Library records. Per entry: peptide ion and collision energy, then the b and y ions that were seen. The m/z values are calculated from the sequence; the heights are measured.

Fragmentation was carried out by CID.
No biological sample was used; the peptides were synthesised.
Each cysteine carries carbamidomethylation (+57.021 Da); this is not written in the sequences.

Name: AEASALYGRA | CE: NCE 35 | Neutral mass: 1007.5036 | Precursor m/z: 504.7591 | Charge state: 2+
201.087 39.0 [b2]; 246.156 7.0 [y2]; 272.124 25.0 [b3]; 303.178 63.0 [y3]; 325.685 2.0 [y6(2+)];
359.156 14.0 [b4]; 404.719 10.0 [y8(2+)]; 430.193 34.0 [b5]; 460.235 90.0 [b9(2+)]; 466.241 100.0 [y4];
469.241 5.0 [y9(2+)]; 543.277 52.0 [b6]; 579.325 78.0 [y5]; 650.362 29.0 [y6]; 706.341 35.0 [b7];
737.394 39.0 [y7]; 763.362 5.0 [b8]; 808.431 65.0 [y8]

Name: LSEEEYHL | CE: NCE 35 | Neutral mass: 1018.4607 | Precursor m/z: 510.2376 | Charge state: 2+
201.123 29.8 [b2]; 269.161 7.0 [y2]; 330.166 5.3 [b3]; 410.180 17.5 [y6(2+)]; 432.224 26.3 [y3];
444.690 45.6 [b7(2+)]; 453.696 26.3 [y7(2+)]; 459.209 14.0 [b4]; 561.267 22.8 [y4]; 588.251 7.0 [b5];
690.309 38.6 [y5]; 751.314 1.8 [b6]; 819.352 100.0 [y6]; 888.373 12.3 [b7]; 906.384 42.1 [y7]

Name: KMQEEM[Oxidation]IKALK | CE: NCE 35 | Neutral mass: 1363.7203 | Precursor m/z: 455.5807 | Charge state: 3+
147.113 6.5 [y1]; 260.143 11.3 [b2]; 286.710 1.6 [y5(2+)]; 331.234 9.7 [y3]; 360.228 12.9 [y6(2+)];
388.201 6.5 [b3]; 397.165 3.2 [b6(2+)]; 424.749 17.7 [y7(2+)]; 459.329 3.2 [y4]; 489.270 6.5 [y8(2+)];
517.244 9.7 [b4]; 553.300 29.0 [y9(2+)]; 572.413 8.1 [y5]; 609.815 29.0 [b10(2+)]; 618.820 100.0 [y10(2+)];
646.286 8.1 [b5]; 719.448 1.6 [y6]; 793.322 3.2 [b6]; 848.491 1.6 [y7]; 906.406 6.5 [b7];
977.534 4.8 [y8]

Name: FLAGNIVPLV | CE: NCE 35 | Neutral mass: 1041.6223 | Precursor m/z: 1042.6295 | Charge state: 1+
328.223 2.0 [y3]; 427.292 6.1 [y4]; 503.261 2.0 [b5]; 540.376 4.1 [y5]; 616.345 12.2 [b6];
715.414 100.0 [b7]; 782.477 2.0 [y8]; 812.466 4.1 [b8]; 925.551 22.4 [b9]

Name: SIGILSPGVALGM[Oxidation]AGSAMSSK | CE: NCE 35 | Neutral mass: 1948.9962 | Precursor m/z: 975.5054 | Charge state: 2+
321.177 5.0 [y3]; 371.229 5.0 [b4]; 452.217 5.0 [y4]; 484.313 9.0 [b5]; 523.254 4.0 [y5];
563.765 2.0 [y12(2+)]; 571.345 9.0 [b6]; 610.286 4.0 [y6]; 641.810 2.0 [y14(2+)]; 667.308 10.0 [y7];
668.398 4.0 [b7]; 690.336 14.0 [y15(2+)]; 725.419 4.0 [b8]; 733.853 4.0 [y16(2+)]; 738.345 8.0 [y8];
790.395 11.0 [y17(2+)]; 824.488 19.0 [b9]; 846.937 10.0 [y18(2+)]; 875.447 14.0 [y19(2+)]; 885.380 7.0 [y9];
895.525 10.0 [b10]; 931.989 4.0 [y20(2+)]; 942.402 34.0 [y10]; 1008.609 8.0 [b11]; 1055.486 19.0 [y11];
1065.630 3.0 [b12]; 1126.523 47.0 [y12]; 1212.666 3.0 [b13]; 1225.592 5.0 [y13]; 1282.613 6.0 [y14];
1283.703 6.0 [b14]; 1340.724 3.0 [b15]; 1379.666 100.0 [y15]; 1427.756 3.0 [b16]; 1466.698 56.0 [y16];
1498.793 2.0 [b17]; 1579.782 9.0 [y17]; 1629.834 6.0 [b18]; 1716.866 3.0 [b19]; 1803.898 1.0 [b20]